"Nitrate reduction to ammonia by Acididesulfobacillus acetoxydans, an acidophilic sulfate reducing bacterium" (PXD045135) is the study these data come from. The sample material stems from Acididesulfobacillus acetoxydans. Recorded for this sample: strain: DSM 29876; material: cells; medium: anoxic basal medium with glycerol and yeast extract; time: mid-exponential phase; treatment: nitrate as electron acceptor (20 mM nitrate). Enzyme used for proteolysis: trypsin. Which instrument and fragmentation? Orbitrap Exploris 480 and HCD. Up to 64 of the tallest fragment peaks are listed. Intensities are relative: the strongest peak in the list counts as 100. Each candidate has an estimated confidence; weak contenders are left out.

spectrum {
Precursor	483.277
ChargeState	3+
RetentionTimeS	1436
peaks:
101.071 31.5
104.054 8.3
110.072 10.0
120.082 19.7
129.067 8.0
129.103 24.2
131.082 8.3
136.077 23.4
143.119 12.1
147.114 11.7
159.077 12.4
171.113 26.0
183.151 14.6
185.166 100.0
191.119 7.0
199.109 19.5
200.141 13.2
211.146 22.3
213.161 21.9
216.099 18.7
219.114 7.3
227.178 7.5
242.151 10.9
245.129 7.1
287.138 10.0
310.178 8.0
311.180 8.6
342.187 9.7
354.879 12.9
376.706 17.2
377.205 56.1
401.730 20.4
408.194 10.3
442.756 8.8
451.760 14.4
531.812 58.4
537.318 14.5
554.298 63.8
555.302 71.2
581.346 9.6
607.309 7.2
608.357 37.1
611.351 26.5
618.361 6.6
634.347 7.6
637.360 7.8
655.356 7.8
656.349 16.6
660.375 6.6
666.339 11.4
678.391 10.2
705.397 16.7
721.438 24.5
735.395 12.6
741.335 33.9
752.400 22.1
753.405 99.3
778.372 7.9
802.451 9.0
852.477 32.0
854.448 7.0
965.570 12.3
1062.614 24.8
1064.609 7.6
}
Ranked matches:
1) ASQVPLMLAAYRK: 0.99
Elemental formula: C65H110N18O17S | Explained intensity: 27% | Cleavages seen: 9 of 12 | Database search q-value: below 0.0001 | Protein match: 4-hydroxy-3-methylbut-2-en-1-yl diphosphate synthase (flavodoxin) (ispG, A0A8S0Y3Y1) | Residues: 175-187 | Species: Acididesulfobacillus acetoxydans
Fragment ions: y1 (147.11); y4 (537.32); y5 (608.36); y6 (721.44); y7 (852.48); y8 (965.57); y9 (1062.61); y9(2+) (531.81); y10(2+) (581.35); b2 (159.08); b3 (287.14); y1-H2O (129.10); a2 (131.08); PLM internal (342.19); immonium Q (101.07); immonium M (104.05); immonium Y (136.08)